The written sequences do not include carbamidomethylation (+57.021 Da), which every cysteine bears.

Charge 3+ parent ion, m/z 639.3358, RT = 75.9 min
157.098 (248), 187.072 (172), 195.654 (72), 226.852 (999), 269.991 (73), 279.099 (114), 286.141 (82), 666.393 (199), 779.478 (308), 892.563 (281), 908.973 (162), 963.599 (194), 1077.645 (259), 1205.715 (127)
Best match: VGEYDFQNALIVRYTK
Confidence in the match: 0.99
Modifications: none
Chemical formula: C88H134N22O26
Precursor mass error: +0.8 ppm
Bond coverage: 9 of 15
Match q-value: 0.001
Protein match: Albumin (ALB, P35747)
Protein positions: 421-436
Neutral mass: 1914.986 Da
Order not shown by the fragments: Y4-F6, V12-K16
What each peak is: 157.098 = b2, 187.072 = internal GE, 279.099 = internal YD, 286.141 = b3, 666.393 = y5, 779.478 = y6, 892.563 = y7, 908.973 = y15(2+), 963.599 = y8, 1077.645 = y9, 1205.715 = y10

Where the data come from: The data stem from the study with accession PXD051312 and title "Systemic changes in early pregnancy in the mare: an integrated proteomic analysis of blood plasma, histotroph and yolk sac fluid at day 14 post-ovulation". The sample derives from Equus caballus. Proteolysis: trypsin. Fragment ions were generated by HCD.